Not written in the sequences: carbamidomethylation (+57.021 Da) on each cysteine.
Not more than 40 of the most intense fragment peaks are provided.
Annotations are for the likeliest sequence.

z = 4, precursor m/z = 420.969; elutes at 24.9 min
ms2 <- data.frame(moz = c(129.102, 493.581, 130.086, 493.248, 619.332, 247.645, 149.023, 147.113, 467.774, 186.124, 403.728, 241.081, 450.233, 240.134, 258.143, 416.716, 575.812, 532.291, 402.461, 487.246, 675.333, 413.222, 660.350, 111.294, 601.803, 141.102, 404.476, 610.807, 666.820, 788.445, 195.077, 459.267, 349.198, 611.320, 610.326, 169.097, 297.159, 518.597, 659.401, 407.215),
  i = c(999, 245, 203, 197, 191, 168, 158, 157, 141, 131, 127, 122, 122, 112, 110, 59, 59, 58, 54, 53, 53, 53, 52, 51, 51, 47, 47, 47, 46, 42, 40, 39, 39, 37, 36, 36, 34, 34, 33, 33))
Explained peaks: 129.102 is y1-H2O+, 130.086 is y1-NH3+, 619.332 is y10++, 147.113 is y1+, 467.774 is y7++, 186.124 is b2+, 403.728 is y6++, 258.143 is y2-H2O+, 416.716 is p-NH3++++, 575.812 is y9++, 532.291 is y8++, 675.333 is y11-NH3++, 413.222 is y10+++, 788.445 is y6-H2O+, 459.267 is y7-NH3++, 610.326 is y10-H2O++, 169.097 is b2-NH3+, 297.159 is b3-H2O+
Ranking: {"GKEESSEKFRQVEK": "almost certain, 99%"}
Modified residues: none | From protein: Centrosome and spindle pole-associated protein 1 (CSPP1, Q1MSJ5) | Species: Homo sapiens | Measured neutral mass: 1679.847 Da

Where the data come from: In terms of species, the sample is from Homo sapiens. The peptides result from digestion with trypsin. The peptide ions were fragmented by HCD.